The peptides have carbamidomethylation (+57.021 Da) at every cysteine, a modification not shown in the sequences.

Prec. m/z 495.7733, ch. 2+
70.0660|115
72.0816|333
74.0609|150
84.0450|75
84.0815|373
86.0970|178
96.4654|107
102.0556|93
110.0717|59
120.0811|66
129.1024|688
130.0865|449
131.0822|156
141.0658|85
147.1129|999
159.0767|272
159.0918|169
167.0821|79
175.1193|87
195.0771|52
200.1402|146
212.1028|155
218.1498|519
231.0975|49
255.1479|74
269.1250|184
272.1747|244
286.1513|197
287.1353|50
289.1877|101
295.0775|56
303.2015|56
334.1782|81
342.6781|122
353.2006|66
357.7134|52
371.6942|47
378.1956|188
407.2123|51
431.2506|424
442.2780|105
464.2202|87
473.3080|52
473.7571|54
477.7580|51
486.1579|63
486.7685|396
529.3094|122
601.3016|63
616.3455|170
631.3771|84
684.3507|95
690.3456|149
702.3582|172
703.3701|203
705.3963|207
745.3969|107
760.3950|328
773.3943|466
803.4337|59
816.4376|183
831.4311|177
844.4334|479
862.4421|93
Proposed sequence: ERPAFTAAK, probability 99%
Formula: C44H71N13O13; Mass error: +2.6 ppm; Intensity explained: 62%; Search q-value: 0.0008; Protein match: Copa-1 (WBGene00093474, A0A2A6BLS7); Protein positions: 651-659; Species: Pristionchus pacificus; Observed mass: 989.532 Da; Order not shown by the fragments: P3-T6
Matched peaks:
immonium P: 70.0660
immonium T: 74.0609
immonium E-18: 84.0450
immonium K-17: 84.0815
a1: 102.0556
immonium F: 120.0811
y1-18: 129.1024
y1-17: 130.0865
y1: 147.1129
y2-18: 200.1402
y2: 218.1498
b2-17: 269.1250
b2: 286.1513
y3: 289.1877
b6-18(2+): 342.6781
y7(2+): 353.2006
b7-18(2+): 378.1956
y8(2+): 431.2506
parent-18(2+): 486.7685
b6-18: 684.3507
b6: 702.3582
y7: 705.3963
a7: 745.3969
b7: 773.3943
a8: 816.4376
b8: 844.4334

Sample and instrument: The study's record names Caenorhabditis briggsae and Pristionchus pacificus. The study tests whether the nematode GTSF-1 binds the RNA-dependent RNA polymerase RRF-3, rather than PIWI, across nematode species, and maps the binding domain. Immunoprecipitation with mass spectrometry of GTSF-1 from gravid adult lysates of C. briggsae and P. pacificus was compared with rabbit IgG control pull-downs or gtsf-1 deletion animals, with 4 biological replicates. Recorded for this sample: material: whole animals (gravid adults); genotype: wild type; treatment: IgG control (rabbit IgG); time: adult; extract: immunoprecipitation. Proteolysis: trypsin. The mass spectrometer used was Q Exactive Plus, with HCD as the fragmentation method.